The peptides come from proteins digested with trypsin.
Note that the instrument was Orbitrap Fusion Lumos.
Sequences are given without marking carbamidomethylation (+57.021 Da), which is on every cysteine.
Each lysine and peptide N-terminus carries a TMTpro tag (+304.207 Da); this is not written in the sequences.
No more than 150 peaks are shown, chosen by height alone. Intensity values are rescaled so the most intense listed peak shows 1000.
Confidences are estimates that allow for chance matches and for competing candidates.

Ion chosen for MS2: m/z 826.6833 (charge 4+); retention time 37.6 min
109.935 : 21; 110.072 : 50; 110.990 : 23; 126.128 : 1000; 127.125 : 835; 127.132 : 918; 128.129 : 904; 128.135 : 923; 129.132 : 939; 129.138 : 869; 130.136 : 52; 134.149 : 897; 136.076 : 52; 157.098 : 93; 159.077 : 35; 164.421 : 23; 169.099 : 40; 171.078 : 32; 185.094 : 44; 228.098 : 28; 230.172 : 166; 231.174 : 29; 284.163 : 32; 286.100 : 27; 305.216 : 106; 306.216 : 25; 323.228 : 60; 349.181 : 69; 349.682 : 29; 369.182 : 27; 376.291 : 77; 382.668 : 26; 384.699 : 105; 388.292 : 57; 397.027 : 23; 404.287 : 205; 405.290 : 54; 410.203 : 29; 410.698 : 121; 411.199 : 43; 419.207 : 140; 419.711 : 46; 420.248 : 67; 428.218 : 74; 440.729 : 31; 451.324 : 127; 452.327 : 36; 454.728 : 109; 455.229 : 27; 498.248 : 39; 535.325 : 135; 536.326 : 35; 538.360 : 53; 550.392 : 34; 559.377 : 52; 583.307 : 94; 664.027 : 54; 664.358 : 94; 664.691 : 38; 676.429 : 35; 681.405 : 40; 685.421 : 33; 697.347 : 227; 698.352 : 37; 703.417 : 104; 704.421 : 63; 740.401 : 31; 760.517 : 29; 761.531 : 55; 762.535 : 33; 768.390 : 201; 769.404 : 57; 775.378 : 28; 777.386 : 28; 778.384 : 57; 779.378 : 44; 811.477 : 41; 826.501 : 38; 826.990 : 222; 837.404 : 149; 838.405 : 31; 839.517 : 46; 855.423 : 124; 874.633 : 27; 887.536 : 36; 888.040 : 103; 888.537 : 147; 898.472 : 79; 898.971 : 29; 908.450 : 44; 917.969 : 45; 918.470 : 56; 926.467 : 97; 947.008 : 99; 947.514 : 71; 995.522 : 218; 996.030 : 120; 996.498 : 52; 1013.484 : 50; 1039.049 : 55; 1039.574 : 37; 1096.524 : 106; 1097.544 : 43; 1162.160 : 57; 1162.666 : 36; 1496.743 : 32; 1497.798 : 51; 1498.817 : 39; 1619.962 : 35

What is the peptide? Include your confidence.
DYNASASTISPPSSMEEDKFSK
Estimated confidence: 99%
Competing matches: none in contention

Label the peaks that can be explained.
126.128 reporter, 129.132 reporter, 128.135 reporter, 127.132 reporter, 128.129 reporter, 134.149 reporter, 129.138 reporter, 127.125 reporter, 697.347 b3, 995.522 y12^2+, 768.390 b4, 837.404 b5-H2O, 451.324 y1, 855.423 b5, 996.030 y12^2+ isotope, 305.216 cleaved tag, 1096.524 b8-H2O, 947.008 y11^2+, 926.467 b6, 583.307 b2, 664.358 y12^3+ isotope, 898.472 y10^2+, 947.514 y11^2+ isotope, 420.248 b1, 1039.049 y13^2+, 664.027 y12^3+, 538.360 y2, 130.136 reporter, 136.076 immonium Y, 559.377 y4^2+, 1013.484 b7, 908.450 b6-H2O, 681.405 y6^2+, 664.691 y12^3+ 2nd isotope, 698.352 b3 isotope, 452.327 y1 isotope, 685.421 y3, 838.405 b5-H2O isotope, 898.971 y10^2+ isotope, 369.182 int SPPS, 306.216 cleaved tag isotope

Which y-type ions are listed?
y1, y2, y3, y4, y6, y10, y11, y12 and y13.